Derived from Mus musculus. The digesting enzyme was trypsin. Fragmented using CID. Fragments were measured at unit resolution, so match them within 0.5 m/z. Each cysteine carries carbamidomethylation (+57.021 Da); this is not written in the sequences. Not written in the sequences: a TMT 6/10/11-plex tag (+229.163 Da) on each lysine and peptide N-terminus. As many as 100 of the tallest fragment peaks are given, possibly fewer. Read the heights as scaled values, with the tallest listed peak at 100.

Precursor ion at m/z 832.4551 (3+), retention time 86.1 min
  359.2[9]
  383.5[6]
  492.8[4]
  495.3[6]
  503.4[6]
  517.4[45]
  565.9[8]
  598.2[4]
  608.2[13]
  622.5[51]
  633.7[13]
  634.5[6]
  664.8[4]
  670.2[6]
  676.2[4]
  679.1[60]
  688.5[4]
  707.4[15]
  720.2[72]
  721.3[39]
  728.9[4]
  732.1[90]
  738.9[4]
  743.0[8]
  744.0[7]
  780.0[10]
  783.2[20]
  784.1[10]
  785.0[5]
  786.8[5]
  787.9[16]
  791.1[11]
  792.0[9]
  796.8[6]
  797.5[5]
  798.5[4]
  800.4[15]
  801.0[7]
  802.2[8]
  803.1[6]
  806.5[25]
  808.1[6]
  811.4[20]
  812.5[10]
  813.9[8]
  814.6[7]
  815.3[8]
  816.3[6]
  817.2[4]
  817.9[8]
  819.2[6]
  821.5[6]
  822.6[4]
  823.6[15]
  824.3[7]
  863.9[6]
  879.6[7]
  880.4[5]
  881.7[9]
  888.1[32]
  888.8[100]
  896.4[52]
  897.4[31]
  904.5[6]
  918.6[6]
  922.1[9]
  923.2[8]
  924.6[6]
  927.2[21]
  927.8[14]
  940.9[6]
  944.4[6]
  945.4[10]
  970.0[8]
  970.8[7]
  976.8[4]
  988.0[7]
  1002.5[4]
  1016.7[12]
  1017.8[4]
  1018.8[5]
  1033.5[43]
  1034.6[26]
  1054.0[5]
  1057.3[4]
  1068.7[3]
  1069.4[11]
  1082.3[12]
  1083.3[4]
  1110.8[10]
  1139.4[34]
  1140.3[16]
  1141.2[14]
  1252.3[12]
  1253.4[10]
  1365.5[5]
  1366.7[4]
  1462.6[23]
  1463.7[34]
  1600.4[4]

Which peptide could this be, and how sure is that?
EPLTIIHPLLGCSDPYALTR (near certain)

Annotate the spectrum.
720.2 y6, 1082.3 y9, 1139.4 y10, 1252.3 y11, 1365.5 y12, 1462.6 y13, 732.1 y13^2+, 800.4 y14^2+, 1069.4 y19^2+, 670.2 b4, 783.2 b5, 896.4 b6, 1033.5 b7, 517.4 b7^2+, 622.5 b9^2+, 679.1 b10^2+, 707.4 b11^2+, 787.9 b12^2+, 888.8 b14^2+, 1054.0 b17^2+, 1110.8 b18^2+, 927.8 b15-H2O^2+, 721.3 y6 isotope, 784.1 b5 isotope, 897.4 b6 isotope, 1034.6 b7 isotope, 1083.3 y9 isotope, 1140.3 y10 isotope, 1253.4 y11 isotope, 1366.7 y12 isotope

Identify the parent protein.
DNA repair endonuclease XPF (Ercc4, Q9QZD4), residues 550 to 569.

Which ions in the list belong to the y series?
y6, y9, y10, y11, y12, y13, y14 and y19.

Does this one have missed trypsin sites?
No.